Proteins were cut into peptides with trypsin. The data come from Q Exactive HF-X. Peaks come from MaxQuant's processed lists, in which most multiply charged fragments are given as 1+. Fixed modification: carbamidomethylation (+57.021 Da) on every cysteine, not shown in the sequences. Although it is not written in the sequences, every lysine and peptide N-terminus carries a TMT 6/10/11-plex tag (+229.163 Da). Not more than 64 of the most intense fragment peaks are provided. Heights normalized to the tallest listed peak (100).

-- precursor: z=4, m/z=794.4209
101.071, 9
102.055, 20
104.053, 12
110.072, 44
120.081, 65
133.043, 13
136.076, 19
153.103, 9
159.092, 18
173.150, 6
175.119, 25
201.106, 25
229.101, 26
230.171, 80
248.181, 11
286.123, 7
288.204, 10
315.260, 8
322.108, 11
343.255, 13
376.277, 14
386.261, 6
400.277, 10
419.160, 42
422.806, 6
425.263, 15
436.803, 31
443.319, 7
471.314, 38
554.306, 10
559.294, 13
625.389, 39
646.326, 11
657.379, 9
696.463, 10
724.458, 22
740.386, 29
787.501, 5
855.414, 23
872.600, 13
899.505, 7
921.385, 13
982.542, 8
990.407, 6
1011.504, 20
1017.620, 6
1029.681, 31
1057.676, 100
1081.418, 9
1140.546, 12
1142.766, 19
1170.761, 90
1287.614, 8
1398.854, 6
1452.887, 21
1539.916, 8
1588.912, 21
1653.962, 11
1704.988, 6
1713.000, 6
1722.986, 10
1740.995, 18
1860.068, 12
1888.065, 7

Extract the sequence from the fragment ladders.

The precursor has m/z 794.4209 and charge 4+, which gives a neutral mass of 3173.654 Da.

The y-ion series, read from the C-terminus, with a start of 19.018 (water plus a proton):
y1 175.119: +156.101 = R
y2 288.204: +113.085 = L/I
y3 425.263: +137.059 = H
y4 554.306: +129.043 = E
y5 740.386: +186.080 = W
y6 855.414: +115.028 = D
y 1011.504: +156.090 = possibly R, or G + V (order not shown)
y 1140.546: +129.042 = E
y 1287.614: +147.068 = F
From: last y ion; to: whole peptide (MH+); difference: 1887.05 = a gap (residues unknown)

b series | from N-terminus | start H+ (1.007):
b1 343.255: +342.248 = L/I with the terminal +229.16
b2 400.277: +57.022 = G
b3 471.314: +71.037 = A
b5 625.389: +154.075 = possibly G + P (order not shown)
b6 724.458: +99.069 = V
b8 982.542: +258.084 = a mass that would fit E + E
b10 1452.887: +470.345 = possibly K(+229.16) + L/I (order not shown)
b11 1539.916: +87.029 = S
b12 1653.962: +114.046 = N
b13 1740.995: +87.033 = S
b14 1888.065: +147.070 = F

That gives LGA[154.075]V[258.084][470.345]SNSFFE[156.090]DWEHLR; these steps do not settle the rest. Any L could be I.

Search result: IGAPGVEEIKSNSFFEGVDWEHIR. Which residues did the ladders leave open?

154.075: PG, 154.074 by calculation
258.084: EE, 258.085 by calculation
470.345: IK(+229.16), 470.342 by calculation
156.090: GV, 156.090 by calculation
Peptide mass: 3173.655 Da (calculated).

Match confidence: secure
Annotation:
immonium E: 102.055
immonium H: 110.072
immonium F: 120.081
immonium W: 159.092
y1: 175.119
whole tag: 230.171
y2: 288.204
a1: 315.260
b1: 343.255
b2: 400.277
y3: 425.263
a3: 443.319
b3: 471.314
y4: 554.306
b5: 625.389
a6: 696.463
b6: 724.458
y5: 740.386
y6: 855.414
b8: 982.542
y8: 1011.504
y9: 1140.546
y10: 1287.614
b10: 1452.887
b11: 1539.916
b12: 1653.962
a13: 1713.000
b13-H2O: 1722.986
b13: 1740.995
a14: 1860.068
b14: 1888.065